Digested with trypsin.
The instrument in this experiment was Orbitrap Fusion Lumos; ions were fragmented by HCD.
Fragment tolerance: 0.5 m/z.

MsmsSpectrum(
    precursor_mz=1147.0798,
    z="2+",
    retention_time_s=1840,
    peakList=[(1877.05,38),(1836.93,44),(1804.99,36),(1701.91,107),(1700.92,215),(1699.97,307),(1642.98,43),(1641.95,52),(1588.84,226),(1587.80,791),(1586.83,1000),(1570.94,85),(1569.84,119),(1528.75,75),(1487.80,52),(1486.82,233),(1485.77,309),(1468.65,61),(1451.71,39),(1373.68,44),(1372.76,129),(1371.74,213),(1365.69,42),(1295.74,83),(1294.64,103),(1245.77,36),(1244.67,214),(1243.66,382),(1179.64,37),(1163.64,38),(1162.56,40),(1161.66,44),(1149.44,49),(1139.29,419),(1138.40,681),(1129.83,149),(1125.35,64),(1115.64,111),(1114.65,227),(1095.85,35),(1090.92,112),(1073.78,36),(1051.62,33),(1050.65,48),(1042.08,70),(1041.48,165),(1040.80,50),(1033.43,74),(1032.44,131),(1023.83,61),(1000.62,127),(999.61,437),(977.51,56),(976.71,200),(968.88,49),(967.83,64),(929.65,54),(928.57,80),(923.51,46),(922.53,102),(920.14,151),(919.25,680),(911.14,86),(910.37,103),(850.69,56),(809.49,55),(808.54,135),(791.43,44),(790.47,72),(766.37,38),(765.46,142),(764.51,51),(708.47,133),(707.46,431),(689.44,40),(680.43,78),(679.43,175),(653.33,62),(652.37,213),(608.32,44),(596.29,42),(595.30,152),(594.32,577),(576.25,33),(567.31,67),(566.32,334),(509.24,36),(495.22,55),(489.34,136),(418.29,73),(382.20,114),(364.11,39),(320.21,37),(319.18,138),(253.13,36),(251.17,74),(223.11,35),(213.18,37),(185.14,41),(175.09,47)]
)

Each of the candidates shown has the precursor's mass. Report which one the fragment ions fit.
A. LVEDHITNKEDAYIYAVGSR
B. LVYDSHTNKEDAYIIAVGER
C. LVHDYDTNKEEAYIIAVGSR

A
How many b and y ions match? 33 for A, 7 for B and 10 for C.

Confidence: 99%
Fragment matches: 175.09: y1, 319.18: y3, 418.29: y4, 489.34: y5, 652.37: y6, 765.46: y7, 928.57: y8, 999.61: y9, 1114.65: y10, 1243.66: y11, 1371.74: y12, 1485.77: y13, 1586.83: y14, 1699.97: y15, 850.69: y15++, 1836.93: y16, 919.25: y16++, 976.71: y17++, 1041.48: y18++, 1090.92: y19++, 213.18: b2, 594.32: b5, 707.46: b6, 808.54: b7, 922.53: b8, 1050.65: b9, 1179.64: b10, 1294.64: b11, 1365.69: b12, 1528.75: b13, 1641.95: b14, 1804.99: b15, 1569.84: y14-NH3, 576.25: b5-H2O, 689.44: b6-H2O, 790.47: b7-H2O, 1161.66: b10-H2O, 185.14: a2, 566.32: a5, 679.43: a6, 1138.40: parent-H2O++, 595.30: b5 iso1, 653.33: y6 iso1, 708.47: b6 iso1, 766.37: y7 iso1, 809.49: b7 iso1, 923.51: b8 iso1, 929.65: y8 iso1, 1000.62: y9 iso1, 1051.62: b9 iso1, 1115.64: y10 iso1, 1244.67: y11 iso1, 1295.74: b11 iso1, 1372.76: y12 iso1, 1486.82: y13 iso1, 1570.94: y14-NH3 iso1, 1587.80: y14 iso1, 1642.98: b14 iso1, 1700.92: y15 iso1